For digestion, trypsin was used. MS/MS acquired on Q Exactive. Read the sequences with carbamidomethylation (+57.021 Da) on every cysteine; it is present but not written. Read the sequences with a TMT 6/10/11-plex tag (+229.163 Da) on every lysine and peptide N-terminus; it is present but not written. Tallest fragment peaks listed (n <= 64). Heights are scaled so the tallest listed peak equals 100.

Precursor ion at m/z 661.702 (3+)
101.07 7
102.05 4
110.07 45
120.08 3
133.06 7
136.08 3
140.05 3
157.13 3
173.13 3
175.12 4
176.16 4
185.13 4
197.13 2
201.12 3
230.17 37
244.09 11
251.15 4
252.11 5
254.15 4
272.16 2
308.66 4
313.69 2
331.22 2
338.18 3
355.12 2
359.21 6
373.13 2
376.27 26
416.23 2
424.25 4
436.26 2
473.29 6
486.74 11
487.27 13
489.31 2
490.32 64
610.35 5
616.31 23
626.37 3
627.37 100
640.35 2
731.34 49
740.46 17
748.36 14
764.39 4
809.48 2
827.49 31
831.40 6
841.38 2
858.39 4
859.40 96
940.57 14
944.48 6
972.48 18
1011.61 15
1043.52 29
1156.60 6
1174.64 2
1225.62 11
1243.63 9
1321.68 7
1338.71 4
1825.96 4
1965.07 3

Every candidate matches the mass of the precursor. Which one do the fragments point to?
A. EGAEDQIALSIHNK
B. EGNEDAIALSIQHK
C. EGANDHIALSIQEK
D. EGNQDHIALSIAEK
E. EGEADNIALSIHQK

A, peptide EGAEDQIALSIHNK. Matched fragment ions of the b and y series: 17 for A, 3 for B, 4 for C, 3 for D and 5 for E.

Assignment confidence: confident
Peak annotations: 101.07 is imm(Q) | 102.05 is imm(E) | 110.07 is imm(H) | 157.13 is IA-CO internal | 173.13 is LS-CO internal | 185.13 is IA internal | 201.12 is LS internal | 230.17 is intact tag | 244.09 is DQ internal | 251.15 is IH internal | 252.11 is HN internal | 254.15 is ALS-H2O internal | 272.16 is ALS internal | 331.22 is a1 | 338.18 is SIH internal | 355.12 is EDQ-H2O internal | 359.21 is b1 | 373.13 is EDQ internal | 376.27 is y1 | 416.23 is b2 | 473.29 is y2-NH3 | 487.27 is b3 | 490.32 is y2 | 610.35 is y3-NH3 | 616.31 is b4 | 627.37 is y3 | 731.34 is b5 | 740.46 is y4 | 809.48 is y5-H2O | 827.49 is y5 | 831.40 is a6 | 841.38 is b6-H2O | 859.40 is b6 | 940.57 is y6 | 944.48 is a7 | 972.48 is b7 | 1011.61 is y7 | 1043.52 is b8 | 1156.60 is b9 | 1225.62 is b10-H2O | 1243.63 is b10 | 1338.71 is b11-H2O